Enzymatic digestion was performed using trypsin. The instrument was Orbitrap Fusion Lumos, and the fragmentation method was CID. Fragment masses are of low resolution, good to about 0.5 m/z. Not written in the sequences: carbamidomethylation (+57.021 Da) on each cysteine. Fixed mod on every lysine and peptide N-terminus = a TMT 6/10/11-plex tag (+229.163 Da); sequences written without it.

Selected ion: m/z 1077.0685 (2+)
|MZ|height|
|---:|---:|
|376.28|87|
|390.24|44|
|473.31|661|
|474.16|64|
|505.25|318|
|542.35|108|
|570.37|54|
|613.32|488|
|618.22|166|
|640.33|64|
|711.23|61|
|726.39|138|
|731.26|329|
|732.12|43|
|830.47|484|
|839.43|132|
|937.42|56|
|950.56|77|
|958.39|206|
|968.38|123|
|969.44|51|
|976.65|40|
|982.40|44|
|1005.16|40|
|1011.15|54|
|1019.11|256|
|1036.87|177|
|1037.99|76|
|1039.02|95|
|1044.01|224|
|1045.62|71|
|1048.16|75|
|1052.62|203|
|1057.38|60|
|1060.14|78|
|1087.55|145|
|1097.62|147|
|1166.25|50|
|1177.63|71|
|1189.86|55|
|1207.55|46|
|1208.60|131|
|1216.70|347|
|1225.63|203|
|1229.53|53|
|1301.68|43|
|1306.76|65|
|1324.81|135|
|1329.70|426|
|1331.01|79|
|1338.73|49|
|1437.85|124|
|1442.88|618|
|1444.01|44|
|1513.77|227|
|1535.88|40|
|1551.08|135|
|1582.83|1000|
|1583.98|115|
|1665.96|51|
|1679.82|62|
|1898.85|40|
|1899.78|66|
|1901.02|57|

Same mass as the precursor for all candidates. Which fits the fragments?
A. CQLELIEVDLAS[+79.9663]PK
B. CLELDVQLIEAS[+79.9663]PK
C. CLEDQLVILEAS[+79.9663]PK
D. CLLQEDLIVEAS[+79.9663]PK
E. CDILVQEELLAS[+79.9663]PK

Candidate E, CDILVQEELLAS[+79.9663]PK. How many b and y ions does each candidate match? 9 for A, 8 for B, 8 for C, 8 for D and 17 for E.

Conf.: 0.99
Marked peaks:
376.28	y1+
390.24	b1+
473.31	y2+
474.16	y2+ 13C
505.25	b2+
542.35	y3-H3PO4+
613.32	y4-H3PO4+ or y9-H3PO4++
618.22	b3+
640.33	y3+
711.23	y4+
726.39	y5-H3PO4+
731.26	b4+
732.12	b4+ 13C
830.47	b5+
839.43	y6-H3PO4+
937.42	y6+
958.39	b6+
1087.55	b7+
1097.62	y8-H3PO4+
1177.63	y8-H2O+
1216.70	b8+
1225.63	y9-H3PO4+
1301.68	a9+
1306.76	y9-NH3+
1324.81	y10-H3PO4+
1329.70	b9+
1437.85	y11-H3PO4+
1442.88	b10+
1444.01	b10+ 13C
1513.77	b11+
1535.88	y11+
1582.83	b12-H3PO4+
1583.98	b12-H3PO4+ 13C
1665.96	y13-H3PO4+
1679.82	b13-H3PO4+